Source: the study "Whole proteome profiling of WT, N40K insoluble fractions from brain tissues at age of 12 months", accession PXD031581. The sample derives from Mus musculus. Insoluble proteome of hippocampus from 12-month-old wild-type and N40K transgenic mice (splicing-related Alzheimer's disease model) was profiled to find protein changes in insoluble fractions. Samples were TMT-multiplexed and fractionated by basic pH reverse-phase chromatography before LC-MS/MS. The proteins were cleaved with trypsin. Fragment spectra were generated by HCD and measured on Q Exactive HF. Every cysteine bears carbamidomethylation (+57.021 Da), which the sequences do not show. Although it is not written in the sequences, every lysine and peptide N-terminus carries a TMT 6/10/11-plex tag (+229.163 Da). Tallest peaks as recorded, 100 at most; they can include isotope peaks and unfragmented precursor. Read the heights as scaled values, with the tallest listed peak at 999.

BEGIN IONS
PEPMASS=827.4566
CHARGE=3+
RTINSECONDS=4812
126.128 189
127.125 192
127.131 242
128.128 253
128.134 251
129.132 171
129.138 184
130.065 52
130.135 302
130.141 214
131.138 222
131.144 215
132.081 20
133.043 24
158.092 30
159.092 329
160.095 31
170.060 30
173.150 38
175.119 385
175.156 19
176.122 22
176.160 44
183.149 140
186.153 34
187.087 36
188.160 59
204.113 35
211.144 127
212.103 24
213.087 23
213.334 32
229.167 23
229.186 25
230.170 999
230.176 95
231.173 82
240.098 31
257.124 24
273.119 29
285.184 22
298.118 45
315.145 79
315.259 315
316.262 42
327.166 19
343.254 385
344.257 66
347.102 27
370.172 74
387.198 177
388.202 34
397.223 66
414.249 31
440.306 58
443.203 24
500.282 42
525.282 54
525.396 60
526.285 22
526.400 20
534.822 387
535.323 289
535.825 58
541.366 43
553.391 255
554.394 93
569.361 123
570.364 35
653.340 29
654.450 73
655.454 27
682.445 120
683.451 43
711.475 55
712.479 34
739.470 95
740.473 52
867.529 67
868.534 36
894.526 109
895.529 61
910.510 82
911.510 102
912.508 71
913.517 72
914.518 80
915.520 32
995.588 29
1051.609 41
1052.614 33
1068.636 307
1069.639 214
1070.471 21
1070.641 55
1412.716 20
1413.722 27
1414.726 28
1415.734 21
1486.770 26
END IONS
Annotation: 175.12 is y1 | 387.20 is y3 | 500.28 is y4 | 1068.64 is y7 | 534.82 is y7(2+) | 1414.73 is y10 | 343.25 is b1 | 440.31 is b2 | 553.39 is b3 | 739.47 is b4 | 867.53 is b5 | 995.59 is b6 | 1412.72 is b10 | 158.09 is y1-17 | 273.12 is y2-17 | 370.17 is y3-17 | 1051.61 is y7-17 | 315.26 is a1 | 525.40 is a3 | 711.48 is a4 | 183.15 is internal-PL-28 | 211.14 is internal-PL | 212.10 is internal-PN | 213.09 is internal-DP | 257.12 is internal-QQ | 315.15 is internal-WQ | 347.10 is internal-CAD | 397.22 is internal-PLW | 443.20 is internal-WQQ | 525.28 is internal-PLWQ | 569.36 is internal-PNK | 653.34 is internal-PLWQQ | 682.45 is internal-PNKI | 894.53 is internal-PNKIPD | 133.04 is imm C(cam) | 159.09 is imm W | 230.17 is tag ion | 126.13 is reporter | 127.13 is reporter | 127.13 is reporter | 128.13 is reporter | 128.13 is reporter | 129.13 is reporter | 129.14 is reporter | 130.14 is reporter | 130.14 is reporter | 131.14 is reporter | 131.14 is reporter | 160.10 is imm W 13C | 176.12 is y1 13C | 231.17 is tag ion 13C | 316.26 is a1 13C | 344.26 is b1 13C | 388.20 is y3 13C | 526.29 is internal-PLWQ 13C | 526.40 is a3 13C | 535.32 is y7(2+) 13C | 535.83 is y7(2+) 13C2 | 554.39 is b3 13C | 570.36 is internal-PNK 13C | 683.45 is internal-PNKI 13C | 712.48 is a4 13C | 740.47 is b4 13C | 868.53 is b5 13C | 895.53 is internal-PNKIPD 13C | 1052.61 is y7-17 13C | 1069.64 is y7 13C | 1070.64 is y7 13C2 | 1413.72 is b10 13C | 1415.73 is y10 13C
Possible identities:
1. LPLWQQACADPNKIPDR: high
Modified residues: only the fixed ones | Formula: C105[13C]8H180N28[15N]2O30S | Share of listed intensity explained: 87% | Bonds covered: 11 of 16 | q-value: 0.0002 | Protein match: BAR/IMD domain-containing adapter protein 2 (Baiap2, Q8BKX1) | Protein positions: 223-239 | Taxon: Mus musculus